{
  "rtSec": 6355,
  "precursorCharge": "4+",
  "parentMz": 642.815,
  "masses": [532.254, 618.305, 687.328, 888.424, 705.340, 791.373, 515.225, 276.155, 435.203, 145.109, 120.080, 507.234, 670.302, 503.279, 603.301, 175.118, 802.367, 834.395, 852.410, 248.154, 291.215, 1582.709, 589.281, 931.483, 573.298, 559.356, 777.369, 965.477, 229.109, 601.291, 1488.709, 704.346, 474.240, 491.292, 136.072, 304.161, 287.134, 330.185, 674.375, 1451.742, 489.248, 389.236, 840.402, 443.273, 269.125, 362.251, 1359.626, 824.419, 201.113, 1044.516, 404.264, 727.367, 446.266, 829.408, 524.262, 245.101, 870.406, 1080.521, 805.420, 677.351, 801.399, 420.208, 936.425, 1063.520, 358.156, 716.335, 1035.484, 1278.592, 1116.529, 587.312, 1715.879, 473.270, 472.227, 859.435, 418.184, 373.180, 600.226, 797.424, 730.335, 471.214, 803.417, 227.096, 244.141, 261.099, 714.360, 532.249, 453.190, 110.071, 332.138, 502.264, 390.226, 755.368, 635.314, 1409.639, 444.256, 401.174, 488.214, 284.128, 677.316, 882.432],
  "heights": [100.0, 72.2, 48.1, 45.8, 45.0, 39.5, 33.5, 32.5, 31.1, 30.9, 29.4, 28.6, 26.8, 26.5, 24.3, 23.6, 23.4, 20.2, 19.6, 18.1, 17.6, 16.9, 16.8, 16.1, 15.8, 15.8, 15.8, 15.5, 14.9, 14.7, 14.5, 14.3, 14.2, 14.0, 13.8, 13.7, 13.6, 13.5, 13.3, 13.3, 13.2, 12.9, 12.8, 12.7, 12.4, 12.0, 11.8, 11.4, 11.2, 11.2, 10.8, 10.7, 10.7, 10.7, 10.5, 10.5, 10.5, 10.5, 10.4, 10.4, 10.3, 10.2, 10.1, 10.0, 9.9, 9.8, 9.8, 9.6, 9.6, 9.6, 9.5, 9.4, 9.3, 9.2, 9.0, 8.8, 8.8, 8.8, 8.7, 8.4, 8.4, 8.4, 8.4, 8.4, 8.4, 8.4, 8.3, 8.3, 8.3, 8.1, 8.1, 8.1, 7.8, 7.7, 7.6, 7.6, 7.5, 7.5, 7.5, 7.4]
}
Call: (+144.10)-MINDSFLDESREVPSTAPMER - confident
Modified residues: an iTRAQ 4-plex tag on the N-terminus
Theoretical neutral mass: 2567.2118 Da
Matched intensity: 50%
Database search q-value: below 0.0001
Source protein: Uncharacterized protein (DN052_07110, A0A2W1KTW7)
Position in protein: 1-21
Species: Acidithiobacillus ferrooxidans
Stretches of unproven order: E9-R11, E12-V13
Peak identities: 175.118 y1 | 304.161 y2 | 435.203 y3 | 532.254 y4 | 603.301 y5 | 704.346 y6 | 791.373 y7 | 888.424 y8 | 1116.529 y10 | 1488.709 y13 | 802.367 y14^2 | 276.155 b1 | 389.236 b2 | 503.279 b3 | 618.305 b4 | 705.340 b5 | 852.410 b6 | 965.477 b7 | 1080.521 b8 | 287.134 y2-NH3 | 515.225 y4-NH3 | 870.406 y8-H2O | 687.328 b5-H2O | 834.395 b6-H2O | 1278.592 b10-H2O | 248.154 a1 | 244.141 int. SR | 488.214 int. DESR | 120.080 immonium F | 145.109 intact tag

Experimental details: Taxon: Acidithiobacillus ferrooxidans ATCC 53993. Sample conditions: strain: ATCC 53993; material: cells; itraq mix: control (114), adapted to 100 mM CdSO4 (115), 60 min shock in 75 mM CdSO4 (116). The sample was digested using trypsin. Run on TripleTOF 5600.